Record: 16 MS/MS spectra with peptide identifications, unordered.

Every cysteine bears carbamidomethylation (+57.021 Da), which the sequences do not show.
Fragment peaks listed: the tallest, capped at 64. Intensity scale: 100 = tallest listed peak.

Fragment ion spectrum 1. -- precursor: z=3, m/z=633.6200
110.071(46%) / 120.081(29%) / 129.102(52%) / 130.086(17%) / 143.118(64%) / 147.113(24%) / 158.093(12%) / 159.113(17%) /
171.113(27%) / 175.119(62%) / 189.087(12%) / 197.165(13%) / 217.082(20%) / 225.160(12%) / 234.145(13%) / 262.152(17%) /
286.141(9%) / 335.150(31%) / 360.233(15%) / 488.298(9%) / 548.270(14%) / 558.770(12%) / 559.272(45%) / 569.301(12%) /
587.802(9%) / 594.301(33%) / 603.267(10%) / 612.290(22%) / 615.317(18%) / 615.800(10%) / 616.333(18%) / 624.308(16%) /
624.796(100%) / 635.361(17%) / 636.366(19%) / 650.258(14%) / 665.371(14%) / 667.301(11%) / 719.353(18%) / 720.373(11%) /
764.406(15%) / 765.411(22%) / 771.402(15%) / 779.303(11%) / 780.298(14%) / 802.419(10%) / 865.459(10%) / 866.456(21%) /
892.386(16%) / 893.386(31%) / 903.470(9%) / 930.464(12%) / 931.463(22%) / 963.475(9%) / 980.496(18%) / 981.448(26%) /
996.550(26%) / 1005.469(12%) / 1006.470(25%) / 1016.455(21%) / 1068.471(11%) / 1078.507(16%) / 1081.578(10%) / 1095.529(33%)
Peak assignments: 129.102 [y1-H2O], 110.071 [immonium H], 120.081 [immonium F], 981.448 [b9], 147.113 [y1], 612.290 [precursor-CH4SO 3+], 719.353 [b7], 130.086 [y1-NH3], 234.145 [y2], 667.301 [b12 2+], 1068.471 [b10], 603.267 [b11 2+]
Possible peptides:
  RAETFGGFDSHQM[Oxidation]NASK: fairly confident, 90%
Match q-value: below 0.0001 | Species: Homo sapiens | Order not fixed by the main ion series: R1-G7, F8-D9, M13-A15

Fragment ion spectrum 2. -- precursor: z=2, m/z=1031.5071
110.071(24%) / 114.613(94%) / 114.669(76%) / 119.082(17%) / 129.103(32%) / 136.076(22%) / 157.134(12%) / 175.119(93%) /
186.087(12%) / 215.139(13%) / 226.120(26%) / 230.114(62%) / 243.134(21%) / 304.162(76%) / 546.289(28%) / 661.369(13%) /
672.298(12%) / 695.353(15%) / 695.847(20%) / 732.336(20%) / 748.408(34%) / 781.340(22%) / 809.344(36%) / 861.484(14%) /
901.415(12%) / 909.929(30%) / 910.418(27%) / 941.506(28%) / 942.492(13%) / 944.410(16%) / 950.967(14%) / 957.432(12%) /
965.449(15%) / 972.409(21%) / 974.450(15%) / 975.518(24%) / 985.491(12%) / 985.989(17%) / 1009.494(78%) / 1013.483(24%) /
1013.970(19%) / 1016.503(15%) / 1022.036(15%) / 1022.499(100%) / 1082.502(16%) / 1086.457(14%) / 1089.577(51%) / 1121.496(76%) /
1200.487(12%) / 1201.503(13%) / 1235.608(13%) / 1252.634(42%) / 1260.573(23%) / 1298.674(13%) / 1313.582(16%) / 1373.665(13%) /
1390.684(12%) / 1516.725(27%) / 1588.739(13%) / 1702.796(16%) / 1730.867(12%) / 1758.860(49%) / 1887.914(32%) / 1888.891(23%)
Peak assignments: 1022.499 [precursor-H2O 2+], 175.119 [y1], 304.162 [y2], 1121.496 [y9], 230.114 [b2], 1758.860 [b15], 546.289 [y4], 1516.725 [b13], 1260.573 [y10-NH3], 695.847 [y11 2+], 1702.796 [y14-NH3], 1373.665 [y11-NH3], 1588.739 [y13-NH3], 1730.867 [a15], 1390.684 [y11]
Possible peptides:
  TQINSQLRPMMSELEER: fairly confident, 90%
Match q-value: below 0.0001 | Species: Homo sapiens | Order not fixed by the main ion series: T1-Q2, I3-Q6, L7-R8, P9-E13, L14-E15

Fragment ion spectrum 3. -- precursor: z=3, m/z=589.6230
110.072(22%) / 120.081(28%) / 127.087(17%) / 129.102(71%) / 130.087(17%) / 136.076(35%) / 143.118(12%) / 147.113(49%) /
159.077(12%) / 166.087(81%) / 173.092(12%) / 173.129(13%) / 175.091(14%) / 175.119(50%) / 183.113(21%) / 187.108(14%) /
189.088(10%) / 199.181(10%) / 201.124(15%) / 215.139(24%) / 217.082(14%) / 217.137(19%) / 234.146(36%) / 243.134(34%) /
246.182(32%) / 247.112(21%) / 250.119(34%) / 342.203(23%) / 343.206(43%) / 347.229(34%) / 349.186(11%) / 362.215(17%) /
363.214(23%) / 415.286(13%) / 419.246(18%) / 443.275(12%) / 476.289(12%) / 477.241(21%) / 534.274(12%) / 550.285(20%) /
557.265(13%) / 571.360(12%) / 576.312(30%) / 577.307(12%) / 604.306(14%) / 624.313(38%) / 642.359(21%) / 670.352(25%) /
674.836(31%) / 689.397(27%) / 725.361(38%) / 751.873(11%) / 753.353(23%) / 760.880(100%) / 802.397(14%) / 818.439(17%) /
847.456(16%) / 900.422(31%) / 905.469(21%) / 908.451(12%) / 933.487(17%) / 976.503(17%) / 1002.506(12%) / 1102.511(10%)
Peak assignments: 760.880 [y14 2+], 175.119 [y1], 624.313 [y11 2+], 725.361 [y13 2+], 674.836 [y12 2+], 247.112 [b2], 183.113 [b2-CH4SO], 419.246 [y3], 534.274 [y4], 751.873 [y14-H2O 2+]
Possible peptides:
  VM[Oxidation]ATTGGTNLRDDIMR: fairly confident, 90%
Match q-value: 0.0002 | Species: Homo sapiens | Order not fixed by the main ion series: V1-M2, G6-D12, I14-M15

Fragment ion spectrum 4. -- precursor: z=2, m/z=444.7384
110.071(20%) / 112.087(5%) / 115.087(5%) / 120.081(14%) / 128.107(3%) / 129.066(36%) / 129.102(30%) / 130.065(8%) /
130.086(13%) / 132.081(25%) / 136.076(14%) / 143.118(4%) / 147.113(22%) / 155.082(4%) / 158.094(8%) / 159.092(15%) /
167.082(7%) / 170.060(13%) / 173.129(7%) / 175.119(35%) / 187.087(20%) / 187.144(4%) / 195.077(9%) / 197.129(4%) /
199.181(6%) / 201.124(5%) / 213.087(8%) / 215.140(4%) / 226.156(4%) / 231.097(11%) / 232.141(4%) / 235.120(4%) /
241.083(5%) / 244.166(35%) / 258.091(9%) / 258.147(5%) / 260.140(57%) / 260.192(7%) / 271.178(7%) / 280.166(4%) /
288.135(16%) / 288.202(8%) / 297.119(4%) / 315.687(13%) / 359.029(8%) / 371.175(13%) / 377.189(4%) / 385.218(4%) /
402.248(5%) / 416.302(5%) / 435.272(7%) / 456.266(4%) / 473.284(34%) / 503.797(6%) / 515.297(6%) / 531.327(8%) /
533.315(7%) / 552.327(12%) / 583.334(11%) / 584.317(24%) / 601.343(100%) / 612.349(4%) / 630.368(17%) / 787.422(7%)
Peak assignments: 601.343 [y5], 260.140 [a2], 175.119 [y1], 473.284 [y4], 584.317 [y5-NH3], 288.135 [b2], 159.092 [immonium W], 288.202 [y2], 158.094 [y1-NH3], 271.178 [y2-NH3], 787.422 [y6], 112.087 [immonium R-NH3], 402.248 [y3], 385.218 [y3-NH3]
Possible peptides:
  TWQANLR: confident, 99%
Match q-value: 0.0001 | Species: Homo sapiens | Order not fixed by the main ion series: none

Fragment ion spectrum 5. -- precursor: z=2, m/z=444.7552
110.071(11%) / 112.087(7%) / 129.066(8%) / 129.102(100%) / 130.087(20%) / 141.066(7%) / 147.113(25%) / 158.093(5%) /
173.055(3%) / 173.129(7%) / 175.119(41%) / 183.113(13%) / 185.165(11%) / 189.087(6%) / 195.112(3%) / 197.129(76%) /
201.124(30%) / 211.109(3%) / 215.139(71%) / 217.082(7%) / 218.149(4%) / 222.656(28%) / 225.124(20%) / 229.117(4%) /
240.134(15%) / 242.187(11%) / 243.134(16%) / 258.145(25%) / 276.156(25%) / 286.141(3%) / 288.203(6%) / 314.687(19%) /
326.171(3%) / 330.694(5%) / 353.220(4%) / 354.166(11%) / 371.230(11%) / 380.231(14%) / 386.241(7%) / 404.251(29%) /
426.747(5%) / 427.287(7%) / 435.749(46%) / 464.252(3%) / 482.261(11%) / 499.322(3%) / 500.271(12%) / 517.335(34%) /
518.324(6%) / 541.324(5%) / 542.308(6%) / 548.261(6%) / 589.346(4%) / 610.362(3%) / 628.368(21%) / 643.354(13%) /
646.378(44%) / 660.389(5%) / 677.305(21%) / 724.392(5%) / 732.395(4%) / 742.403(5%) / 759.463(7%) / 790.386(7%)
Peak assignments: 129.102 [y1-H2O], 215.139 [a2], 435.749 [precursor-H2O 2+], 646.378 [y5], 517.335 [y4], 404.251 [y3], 258.145 [y2-H2O], 276.156 [y2], 147.113 [y1], 628.368 [y5-H2O], 130.087 [y1-NH3], 225.124 [b2-H2O], 314.687 [y5-H2O 2+], 243.134 [b2], 380.231 [y6 2+], 500.271 [internal ELKE], 371.230 [y6-H2O 2+], 354.166 [b3-H2O], 242.187 [internal LK], 759.463 [y6], 386.241 [y3-H2O], 724.392 [b6-H2O], 742.403 [b6], 499.322 [y4-H2O]
Possible peptides:
  ELELKEK: confident, 99%
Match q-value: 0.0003 | Order not fixed by the main ion series: none

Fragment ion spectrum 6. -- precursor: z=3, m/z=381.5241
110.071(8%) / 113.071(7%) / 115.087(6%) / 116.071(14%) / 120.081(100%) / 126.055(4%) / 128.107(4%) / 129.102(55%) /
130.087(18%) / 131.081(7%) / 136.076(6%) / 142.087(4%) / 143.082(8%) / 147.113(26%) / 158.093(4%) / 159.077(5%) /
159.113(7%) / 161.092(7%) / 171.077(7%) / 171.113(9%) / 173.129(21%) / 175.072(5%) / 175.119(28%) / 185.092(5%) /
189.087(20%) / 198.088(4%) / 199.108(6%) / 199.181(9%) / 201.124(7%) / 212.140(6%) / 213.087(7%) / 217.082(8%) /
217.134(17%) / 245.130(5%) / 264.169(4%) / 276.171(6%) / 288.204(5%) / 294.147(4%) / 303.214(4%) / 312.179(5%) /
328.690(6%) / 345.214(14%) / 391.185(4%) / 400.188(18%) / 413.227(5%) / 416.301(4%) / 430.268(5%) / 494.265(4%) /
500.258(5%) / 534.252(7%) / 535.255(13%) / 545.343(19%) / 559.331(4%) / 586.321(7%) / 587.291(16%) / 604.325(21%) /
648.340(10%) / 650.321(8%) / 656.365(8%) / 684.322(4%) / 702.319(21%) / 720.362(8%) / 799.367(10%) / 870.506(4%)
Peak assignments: 120.081 [immonium F], 129.102 [y1-H2O], 147.113 [y1], 130.087 [y1-NH3], 720.362 [y6], 656.365 [y6-CH4SO], 276.171 [b2], 430.268 [y4-CH4SO], 494.265 [y4]
Possible peptides:
  FKM[Oxidation]PEM[Oxidation]SIK: confident, 99%
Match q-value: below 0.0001 | Species: Homo sapiens | Order not fixed by the main ion series: F1-K2, P4-E5, M6-I8

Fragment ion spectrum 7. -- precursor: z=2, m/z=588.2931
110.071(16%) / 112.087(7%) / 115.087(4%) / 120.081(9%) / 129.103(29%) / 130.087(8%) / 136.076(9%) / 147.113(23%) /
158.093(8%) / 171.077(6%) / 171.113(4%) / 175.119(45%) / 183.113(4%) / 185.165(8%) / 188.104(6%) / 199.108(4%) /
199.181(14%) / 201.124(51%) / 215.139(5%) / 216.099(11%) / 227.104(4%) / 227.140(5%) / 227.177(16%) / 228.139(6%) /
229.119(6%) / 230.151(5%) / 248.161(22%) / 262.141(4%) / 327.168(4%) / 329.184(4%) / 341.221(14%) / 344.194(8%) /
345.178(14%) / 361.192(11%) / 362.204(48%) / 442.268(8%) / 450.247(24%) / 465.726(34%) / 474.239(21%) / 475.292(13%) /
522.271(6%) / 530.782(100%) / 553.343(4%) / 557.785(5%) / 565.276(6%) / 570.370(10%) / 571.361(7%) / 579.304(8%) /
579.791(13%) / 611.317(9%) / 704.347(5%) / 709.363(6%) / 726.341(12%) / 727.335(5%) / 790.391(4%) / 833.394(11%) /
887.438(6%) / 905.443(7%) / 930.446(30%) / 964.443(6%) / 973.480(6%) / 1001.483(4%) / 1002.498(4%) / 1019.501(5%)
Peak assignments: 530.782 [y8 2+], 201.124 [a2], 175.119 [y1], 465.726 [y7-NH3 2+], 930.446 [y7-NH3], 450.247 [y3], 474.239 [y7 2+], 726.341 [b6], 833.394 [y6-NH3], 361.192 [y5 2+], 120.081 [immonium F], 611.317 [b5], 158.093 [y1-NH3], 112.087 [immonium R-NH3], 229.119 [b2], 522.271 [y8-NH3 2+], 565.276 [y4], 704.347 [y5-NH3], 227.104 [internal PE], 199.108 [internal PE-CO]
Possible peptides:
  DLPERDQFR: confident, 99%
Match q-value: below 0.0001 | Species: Homo sapiens | Order not fixed by the main ion series: P3-E4, Q7-F8

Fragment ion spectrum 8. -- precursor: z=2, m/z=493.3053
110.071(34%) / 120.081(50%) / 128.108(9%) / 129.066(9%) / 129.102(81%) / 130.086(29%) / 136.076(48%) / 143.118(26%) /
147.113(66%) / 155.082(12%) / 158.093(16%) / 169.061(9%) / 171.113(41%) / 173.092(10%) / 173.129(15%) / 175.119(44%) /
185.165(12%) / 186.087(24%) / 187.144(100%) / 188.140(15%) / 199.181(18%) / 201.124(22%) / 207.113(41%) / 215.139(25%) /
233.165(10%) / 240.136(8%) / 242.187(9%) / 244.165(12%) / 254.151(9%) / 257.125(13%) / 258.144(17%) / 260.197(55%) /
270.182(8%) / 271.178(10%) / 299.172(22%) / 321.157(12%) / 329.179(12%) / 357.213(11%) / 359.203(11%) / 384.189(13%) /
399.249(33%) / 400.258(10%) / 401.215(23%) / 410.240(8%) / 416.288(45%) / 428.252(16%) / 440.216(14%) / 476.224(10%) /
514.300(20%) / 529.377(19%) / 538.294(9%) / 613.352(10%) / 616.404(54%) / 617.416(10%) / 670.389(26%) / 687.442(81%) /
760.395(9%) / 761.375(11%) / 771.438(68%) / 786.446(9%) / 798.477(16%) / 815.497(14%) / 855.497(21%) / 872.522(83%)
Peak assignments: 872.522 [y9], 687.442 [y7], 129.102 [y1-H2O], 147.113 [y1], 260.197 [y2], 616.404 [y6], 416.288 [y4], 171.113 [b2], 399.249 [y8-H2O 2+], 130.086 [y1-NH3], 143.118 [a2], 186.087 [internal GQ], 299.172 [b3], 201.124 [internal SL], 855.497 [y9-NH3], 529.377 [y5], 258.144 [internal SLG], 798.477 [y8-NH3], 428.252 [y9-NH3 2+], 158.093 [internal GQ-CO], 173.129 [internal SL-CO], 440.216 [b5-NH3], 815.497 [y8], 257.125 [internal GQA], 357.213 [internal SLGV], 271.178 [a3], 242.187 [y2-H2O], 240.136 [internal SLG-H2O], 270.182 [internal LGV]
Possible peptides:
  LGQASLGVIK: confident, 99%
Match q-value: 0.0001 | Species: Homo sapiens | Order not fixed by the main ion series: G7-V8

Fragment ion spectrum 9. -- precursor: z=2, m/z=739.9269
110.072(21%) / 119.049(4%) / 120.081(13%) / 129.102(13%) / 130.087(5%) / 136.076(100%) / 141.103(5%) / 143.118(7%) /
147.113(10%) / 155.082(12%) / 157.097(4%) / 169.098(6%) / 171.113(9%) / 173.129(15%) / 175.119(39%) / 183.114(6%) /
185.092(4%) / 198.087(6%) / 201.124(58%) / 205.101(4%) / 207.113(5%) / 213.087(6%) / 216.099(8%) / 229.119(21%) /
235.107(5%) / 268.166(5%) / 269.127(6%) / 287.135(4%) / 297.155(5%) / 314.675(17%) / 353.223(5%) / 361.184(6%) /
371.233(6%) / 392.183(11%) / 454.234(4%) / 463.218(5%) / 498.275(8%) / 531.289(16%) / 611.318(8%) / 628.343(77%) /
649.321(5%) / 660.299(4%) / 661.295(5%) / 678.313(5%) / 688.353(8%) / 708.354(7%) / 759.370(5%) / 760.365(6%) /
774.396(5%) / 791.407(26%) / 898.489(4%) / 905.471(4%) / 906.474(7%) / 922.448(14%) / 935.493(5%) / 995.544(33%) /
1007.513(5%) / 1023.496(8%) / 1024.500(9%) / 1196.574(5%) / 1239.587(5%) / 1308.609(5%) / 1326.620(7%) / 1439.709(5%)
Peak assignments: 201.124 [b2], 995.544 [y9], 173.129 [a2], 129.102 [y1-H2O], 147.113 [y1], 688.353 [y6], 498.275 [y9 2+], 371.233 [b4], 183.114 [b2-H2O], 130.087 [y1-NH3], 649.321 [internal PPLPED], 353.223 [b4-H2O], 268.166 [internal GLP], 898.489 [y8]
Possible peptides:
  SILGLPPLPEDSIK: fairly confident, 90%
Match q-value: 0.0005 | Species: Homo sapiens | Order not fixed by the main ion series: S1-I2, L3-G4, P7-L8, P9-I13

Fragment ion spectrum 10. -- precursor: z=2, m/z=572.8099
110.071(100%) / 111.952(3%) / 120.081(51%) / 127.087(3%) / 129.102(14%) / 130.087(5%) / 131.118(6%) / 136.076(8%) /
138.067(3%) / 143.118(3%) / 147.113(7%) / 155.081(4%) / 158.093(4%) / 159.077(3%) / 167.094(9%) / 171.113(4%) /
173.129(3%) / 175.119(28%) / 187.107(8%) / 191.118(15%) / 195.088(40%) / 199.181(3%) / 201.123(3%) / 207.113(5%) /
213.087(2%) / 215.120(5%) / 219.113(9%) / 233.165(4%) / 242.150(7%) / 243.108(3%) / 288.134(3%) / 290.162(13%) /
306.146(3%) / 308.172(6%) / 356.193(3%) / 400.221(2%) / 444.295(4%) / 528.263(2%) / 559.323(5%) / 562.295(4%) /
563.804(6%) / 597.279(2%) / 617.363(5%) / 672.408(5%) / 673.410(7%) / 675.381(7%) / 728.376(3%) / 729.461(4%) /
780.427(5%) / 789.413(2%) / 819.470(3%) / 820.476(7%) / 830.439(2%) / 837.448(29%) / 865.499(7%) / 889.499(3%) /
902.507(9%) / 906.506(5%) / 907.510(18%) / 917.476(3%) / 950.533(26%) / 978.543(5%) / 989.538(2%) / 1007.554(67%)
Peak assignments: 110.071 [immonium H], 1007.554 [y9], 195.088 [b2], 837.448 [y7], 175.119 [y1], 950.533 [y8], 290.162 [b3-H2O], 167.094 [a2], 136.076 [immonium Y], 563.804 [precursor-H2O 2+], 308.172 [b3], 780.427 [y6], 617.363 [y5], 171.113 [internal GL], 158.093 [y1-NH3], 201.123 [internal SL], 143.118 [internal GL-CO], 173.129 [internal SL-CO], 728.376 [b7], 528.263 [b5], 989.538 [y9-H2O], 400.221 [y3-NH3], 597.279 [b6-H2O]
Possible peptides:
  HGLGYSLLER: confident, 99%
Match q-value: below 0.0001 | Species: Homo sapiens | Order not fixed by the main ion series: S6-L7, L8-E9

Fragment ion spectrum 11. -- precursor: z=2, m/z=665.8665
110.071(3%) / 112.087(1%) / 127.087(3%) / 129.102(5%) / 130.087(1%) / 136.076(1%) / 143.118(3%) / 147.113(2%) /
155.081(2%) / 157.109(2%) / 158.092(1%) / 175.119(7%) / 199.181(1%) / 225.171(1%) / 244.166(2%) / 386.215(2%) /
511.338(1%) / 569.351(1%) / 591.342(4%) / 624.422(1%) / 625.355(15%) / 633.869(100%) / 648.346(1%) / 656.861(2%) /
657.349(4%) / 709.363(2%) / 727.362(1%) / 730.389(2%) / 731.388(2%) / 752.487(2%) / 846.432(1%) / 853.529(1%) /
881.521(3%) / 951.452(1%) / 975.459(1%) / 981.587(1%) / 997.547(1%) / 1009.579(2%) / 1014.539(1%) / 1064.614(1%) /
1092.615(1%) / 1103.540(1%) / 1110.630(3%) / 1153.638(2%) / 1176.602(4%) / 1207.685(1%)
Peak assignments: 633.869 [precursor-CH4SO 2+], 175.119 [y1], 657.349 [precursor-NH3 2+], 881.521 [b7], 1110.630 [y9-CH4SO], 656.861 [precursor-H2O 2+], 1009.579 [b8], 157.109 [y1-H2O], 386.215 [y3-CH4SO], 752.487 [b6], 158.092 [y1-NH3], 997.547 [y8-CH4SO], 112.087 [immonium R-NH3], 981.587 [a8], 853.529 [a7], 511.338 [b4], 624.422 [b5], 1092.615 [b9-CH4SO]
Possible peptides:
  RLLQLQEQM[Oxidation]R: fairly confident, 90%
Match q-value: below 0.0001 | Species: Homo sapiens | Order not fixed by the main ion series: R1-Q4

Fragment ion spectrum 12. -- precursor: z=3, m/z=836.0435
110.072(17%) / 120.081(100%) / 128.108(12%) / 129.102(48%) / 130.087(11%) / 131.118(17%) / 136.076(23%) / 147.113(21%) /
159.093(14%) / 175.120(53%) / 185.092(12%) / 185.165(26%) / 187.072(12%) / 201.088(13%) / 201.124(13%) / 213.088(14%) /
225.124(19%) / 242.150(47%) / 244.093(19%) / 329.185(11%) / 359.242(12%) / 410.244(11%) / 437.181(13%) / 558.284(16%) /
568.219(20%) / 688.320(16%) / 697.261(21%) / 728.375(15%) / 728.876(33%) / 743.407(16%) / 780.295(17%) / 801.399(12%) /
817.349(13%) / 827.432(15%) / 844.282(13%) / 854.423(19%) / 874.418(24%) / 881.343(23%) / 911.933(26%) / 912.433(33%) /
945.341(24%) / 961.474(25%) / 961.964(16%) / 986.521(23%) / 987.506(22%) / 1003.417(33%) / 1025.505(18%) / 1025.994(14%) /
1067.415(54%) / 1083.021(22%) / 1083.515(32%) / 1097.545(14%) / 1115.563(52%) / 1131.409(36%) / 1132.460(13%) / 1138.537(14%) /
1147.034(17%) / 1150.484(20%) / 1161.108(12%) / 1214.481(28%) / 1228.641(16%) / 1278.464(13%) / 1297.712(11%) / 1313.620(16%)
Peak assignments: 120.081 [immonium F], 1067.415 [y9-CH4SO], 175.120 [y1], 1115.563 [b10], 242.150 [b2], 1131.409 [y9], 1214.481 [y10-CH4SO], 945.341 [y7], 881.343 [y7-CH4SO], 986.521 [b9], 697.261 [y5], 568.219 [y4], 225.124 [b2-NH3], 780.295 [y6-CH4SO], 558.284 [b10 2+], 1228.641 [b11], 1097.545 [b10-H2O], 1278.464 [y10], 437.181 [y3], 329.185 [b3], 410.244 [b4-H2O]
Possible peptides:
  IQSVKTEAEELFGETM[Oxidation]EMM[Oxidation]DR: fairly confident, 85%
  IQSVKTEAEELFGETM[Oxidation]EM[Oxidation]MDR: doubtful, 10%
The doubt is over which residue is modified.
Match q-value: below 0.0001 | Species: Homo sapiens | Order not fixed by the main ion series: I1-Q2, V4-E9, G13-E14, T15-M16, M19-D20

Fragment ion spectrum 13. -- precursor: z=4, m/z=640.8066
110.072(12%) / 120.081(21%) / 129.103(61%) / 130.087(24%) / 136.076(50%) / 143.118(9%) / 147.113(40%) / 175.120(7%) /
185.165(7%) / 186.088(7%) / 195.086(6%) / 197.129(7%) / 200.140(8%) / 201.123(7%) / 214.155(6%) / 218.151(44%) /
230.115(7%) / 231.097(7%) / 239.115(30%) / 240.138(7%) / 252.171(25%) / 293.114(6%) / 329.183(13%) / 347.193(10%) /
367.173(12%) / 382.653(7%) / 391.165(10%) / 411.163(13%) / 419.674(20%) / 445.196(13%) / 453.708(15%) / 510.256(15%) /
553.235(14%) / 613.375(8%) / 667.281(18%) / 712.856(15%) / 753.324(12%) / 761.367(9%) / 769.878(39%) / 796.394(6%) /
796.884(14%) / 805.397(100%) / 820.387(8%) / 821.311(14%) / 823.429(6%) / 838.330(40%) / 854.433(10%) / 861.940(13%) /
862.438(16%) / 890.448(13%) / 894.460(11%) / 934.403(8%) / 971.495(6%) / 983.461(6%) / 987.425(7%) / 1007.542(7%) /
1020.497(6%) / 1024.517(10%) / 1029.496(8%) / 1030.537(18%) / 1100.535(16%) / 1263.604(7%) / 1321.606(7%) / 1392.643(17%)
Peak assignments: 805.397 [y14 2+], 129.103 [y1-H2O], 136.076 [immonium Y], 218.151 [y2], 147.113 [y1], 769.878 [y13 2+], 239.115 [b2], 130.087 [y1-NH3], 419.674 [b8 2+], 667.281 [b6], 862.438 [y15 2+ isotope], 712.856 [y12 2+], 510.256 [y4], 796.884 [y14-NH3 2+], 553.235 [b5], 329.183 [y3-H2O], 890.448 [y16 2+], 861.940 [y15 2+], 411.163 [b8-NH3 2+], 110.072 [immonium H], 367.173 [b3], 391.165 [b7 2+], 347.193 [y3], 761.367 [y13-NH3 2+], 200.140 [y2-H2O], 934.403 [b9-NH3], 820.387 [y22 3+], 201.123 [y2-NH3], 186.088 [internal QG], 382.653 [b7-NH3 2+], 796.394 [y14-H2O 2+], 293.114 [internal EY]
Possible peptides:
  THQGENNGLANSIRDSLNEYEAK: confident, 99%
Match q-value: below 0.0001 | Species: Homo sapiens | Order not fixed by the main ion series: G4-E5, S12-E19

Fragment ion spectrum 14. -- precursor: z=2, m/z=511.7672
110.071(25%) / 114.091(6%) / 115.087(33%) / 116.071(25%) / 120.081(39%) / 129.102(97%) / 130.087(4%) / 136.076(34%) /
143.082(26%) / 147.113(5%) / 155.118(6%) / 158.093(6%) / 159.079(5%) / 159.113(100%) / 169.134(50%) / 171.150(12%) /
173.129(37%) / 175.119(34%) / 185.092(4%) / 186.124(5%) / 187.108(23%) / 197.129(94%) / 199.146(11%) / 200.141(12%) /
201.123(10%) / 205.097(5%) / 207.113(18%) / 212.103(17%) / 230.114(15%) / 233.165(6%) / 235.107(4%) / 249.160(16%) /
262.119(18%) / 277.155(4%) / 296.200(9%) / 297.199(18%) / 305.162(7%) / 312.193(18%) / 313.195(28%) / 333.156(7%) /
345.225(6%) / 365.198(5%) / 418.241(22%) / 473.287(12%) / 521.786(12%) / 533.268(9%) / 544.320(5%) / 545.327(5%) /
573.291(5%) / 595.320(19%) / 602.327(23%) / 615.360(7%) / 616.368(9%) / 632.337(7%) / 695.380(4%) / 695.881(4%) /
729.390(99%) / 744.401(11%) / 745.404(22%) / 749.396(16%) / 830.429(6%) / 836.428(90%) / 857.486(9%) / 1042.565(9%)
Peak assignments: 159.113 [a2], 836.428 [y7], 120.081 [immonium F], 175.119 [y1], 602.327 [y5], 187.108 [b2], 749.396 [y6], 473.287 [y4], 345.225 [y3], 158.093 [y1-NH3]
Possible peptides:
  SVSFEQAVR: confident, 99%
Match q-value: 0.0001 | Species: Homo sapiens | Order not fixed by the main ion series: S1-V2, A7-V8

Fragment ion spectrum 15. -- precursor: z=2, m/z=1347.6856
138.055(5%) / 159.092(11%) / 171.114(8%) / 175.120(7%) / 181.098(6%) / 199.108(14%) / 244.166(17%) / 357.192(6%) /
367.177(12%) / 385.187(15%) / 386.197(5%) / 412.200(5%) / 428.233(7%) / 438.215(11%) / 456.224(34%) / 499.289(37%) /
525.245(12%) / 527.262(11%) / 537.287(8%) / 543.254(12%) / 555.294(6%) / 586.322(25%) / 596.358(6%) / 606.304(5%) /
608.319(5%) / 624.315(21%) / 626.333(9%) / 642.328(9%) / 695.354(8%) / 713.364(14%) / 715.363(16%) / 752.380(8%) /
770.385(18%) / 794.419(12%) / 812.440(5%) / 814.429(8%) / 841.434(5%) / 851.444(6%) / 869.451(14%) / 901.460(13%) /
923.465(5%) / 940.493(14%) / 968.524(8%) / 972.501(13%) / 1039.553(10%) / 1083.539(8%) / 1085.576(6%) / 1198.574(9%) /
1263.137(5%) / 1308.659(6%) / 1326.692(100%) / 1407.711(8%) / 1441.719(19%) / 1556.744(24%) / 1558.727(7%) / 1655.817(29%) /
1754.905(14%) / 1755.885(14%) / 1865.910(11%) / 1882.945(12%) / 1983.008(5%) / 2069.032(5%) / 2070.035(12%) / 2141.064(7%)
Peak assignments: 1326.692 [y14], 499.289 [y5], 456.224 [internal PTWA], 1655.817 [y17], 586.322 [y6], 1556.744 [y16], 1441.719 [y15], 244.166 [y2], 715.363 [y7], 385.187 [internal PTW], 1754.905 [y18], 199.108 [internal PT], 940.493 [b9], 713.364 [b7], 972.501 [y10], 901.460 [y9], 367.177 [internal PTW-H2O], 543.254 [internal PTWAS], 1882.945 [y19], 2070.035 [y21 isotope], 794.419 [b8-H2O], 159.092 [immonium W], 1865.910 [y19-NH3], 1039.553 [b10], 626.333 [b6], 642.328 [internal PTWASV], 814.429 [y8], 695.354 [b7-H2O], 537.287 [b5-H2O], 171.114 [b2], 555.294 [b5], 1085.576 [y11], 181.098 [internal PT-H2O], 923.465 [b9-NH3], 812.440 [b8], 608.319 [b6-H2O], 2069.032 [y21]
Possible peptides:
  AVPTWASVQVVDDPGSLASVESPGTPK: confident, 99%
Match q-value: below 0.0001 | Species: Homo sapiens | Order not fixed by the main ion series: A1-V2, P3-W5, P14-S16, P23-T25, P26-K27

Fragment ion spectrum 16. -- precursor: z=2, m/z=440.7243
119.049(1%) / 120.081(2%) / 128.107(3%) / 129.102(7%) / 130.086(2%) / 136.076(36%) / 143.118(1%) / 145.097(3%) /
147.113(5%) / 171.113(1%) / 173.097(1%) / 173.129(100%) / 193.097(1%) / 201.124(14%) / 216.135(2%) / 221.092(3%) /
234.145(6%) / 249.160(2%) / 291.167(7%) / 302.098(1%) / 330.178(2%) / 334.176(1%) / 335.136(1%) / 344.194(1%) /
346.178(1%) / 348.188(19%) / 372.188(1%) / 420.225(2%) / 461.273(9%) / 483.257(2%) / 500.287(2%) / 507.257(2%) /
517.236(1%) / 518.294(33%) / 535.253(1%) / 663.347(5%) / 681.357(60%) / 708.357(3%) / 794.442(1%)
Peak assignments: 129.102 [y1-H2O], 147.113 [y1], 708.357 [y6], 145.097 [a2], 130.086 [y1-NH3], 120.081 [immonium F]
Possible peptides:
  ATGEDFLK: fairly confident, 90%
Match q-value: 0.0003 | Species: Homo sapiens | Order not fixed by the main ion series: A1-T2, G3-L7

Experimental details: The sample comes from Homo sapiens. Cells grown 72 h, crosslinked with DTBP, lysed in RIPA, cell bodies washed off, adhesion complexes scraped, acetone-precipitated, in-gel trypsin digested; nanoLC-MS/MS (UltiMate 3000, Q Exactive HF, 60 min gradient), Mascot/Scaffold spectral counting. The sample: material: integrin adhesion complexes from keratinocytes; time: 72 h culture; extract: DTBP-crosslinked integrin adhesion complex isolation, in-gel trypsin digestion. Digestion was done with trypsin. Spectra were acquired on Q Exactive HF.